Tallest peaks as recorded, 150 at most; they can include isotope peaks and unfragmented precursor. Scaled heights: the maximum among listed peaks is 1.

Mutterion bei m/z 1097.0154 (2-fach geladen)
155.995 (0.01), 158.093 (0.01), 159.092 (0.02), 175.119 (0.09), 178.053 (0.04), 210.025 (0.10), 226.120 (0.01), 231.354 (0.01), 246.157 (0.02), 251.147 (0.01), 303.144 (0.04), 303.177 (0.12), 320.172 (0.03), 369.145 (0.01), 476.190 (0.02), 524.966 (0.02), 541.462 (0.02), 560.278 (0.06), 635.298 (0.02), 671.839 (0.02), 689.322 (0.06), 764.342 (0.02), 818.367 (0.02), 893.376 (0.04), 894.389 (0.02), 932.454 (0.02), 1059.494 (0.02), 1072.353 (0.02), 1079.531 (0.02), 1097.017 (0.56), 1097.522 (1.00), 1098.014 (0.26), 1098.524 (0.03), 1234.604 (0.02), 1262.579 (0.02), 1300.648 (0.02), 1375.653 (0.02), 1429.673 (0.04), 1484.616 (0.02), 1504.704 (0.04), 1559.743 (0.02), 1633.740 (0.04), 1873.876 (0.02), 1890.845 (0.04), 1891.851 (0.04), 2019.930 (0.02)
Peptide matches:
* YRWEEEQLQLEEQEQR | 99%
Molecular formula: C94H141N27O34 | Calculated mass: 2192.0134 Da | Explained intensity: 77% | Bonds covered: 11 of 15 | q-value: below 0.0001 | From protein: Trichohyalin (TCHH, Q07283) | Protein positions: 1821-1836 | Organism: Homo sapiens
Annotation:
158.093: y(1)-NH3
159.092: immonium W
175.119: y(1)
303.144: b(2)-NH3
303.177: y(2)
320.172: b(2)
560.278: y(4)
635.298: b(4)
689.322: y(5)
764.342: b(5)
818.367: y(6)
893.376: b(6)
1059.494: y(8)
1097.017: parent(2+)
1097.522: parent(2+)+i
1262.579: b(9)
1300.648: y(10)
1375.653: b(10)
1429.673: y(11)
1504.704: b(11)
1633.740: b(12)
1873.876: y(14)
1890.845: b(14)
1891.851: b(14)+i

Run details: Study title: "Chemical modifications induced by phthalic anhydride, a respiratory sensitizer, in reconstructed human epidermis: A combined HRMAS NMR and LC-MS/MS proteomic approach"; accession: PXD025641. Organism of origin: Homo sapiens. The sample: material: reconstructed human epidermis; treatment: phthalic anhydride (13C). Cleavage enzyme: trypsin. Instrument used: Q Exactive HF.